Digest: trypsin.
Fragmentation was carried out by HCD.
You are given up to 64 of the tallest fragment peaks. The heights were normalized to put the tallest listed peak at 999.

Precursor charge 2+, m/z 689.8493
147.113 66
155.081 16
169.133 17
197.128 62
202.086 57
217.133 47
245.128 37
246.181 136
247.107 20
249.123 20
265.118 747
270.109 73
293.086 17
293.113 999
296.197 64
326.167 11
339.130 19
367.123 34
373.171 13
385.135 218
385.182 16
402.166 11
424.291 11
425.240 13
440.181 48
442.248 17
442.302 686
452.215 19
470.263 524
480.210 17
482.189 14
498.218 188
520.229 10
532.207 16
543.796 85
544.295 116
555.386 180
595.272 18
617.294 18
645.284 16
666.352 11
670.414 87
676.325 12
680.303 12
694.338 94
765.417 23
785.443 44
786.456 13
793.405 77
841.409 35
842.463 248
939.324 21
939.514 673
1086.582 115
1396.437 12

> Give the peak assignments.
y1 +K: 147.113
y2 +V: 246.181
y4 +PV: 442.302
y5 +I: 555.386
y6 +D: 670.414
y7 +D: 785.443
y8 +G: 842.463
y9 +P: 939.514
y9++: 470.263
y10 +F: 1086.582
y10++: 543.796
b2 +YE: 293.113
b3 +F: 440.181
y4-H2O: 424.291
a2: 265.118
int. PG: 155.081
int. PV-CO: 169.133
int. PV: 197.128
int. FP-CO: 217.133
int. FP: 245.128
int. PGD: 270.109
int. PVV: 296.197
int. PGDD: 385.135
int. DIPV: 425.240
int. PGDDI: 498.218
int. PGDDIP: 595.272

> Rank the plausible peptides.
YEFPGDDIPVVK
Confidence: 0.99
Close rivals: n/a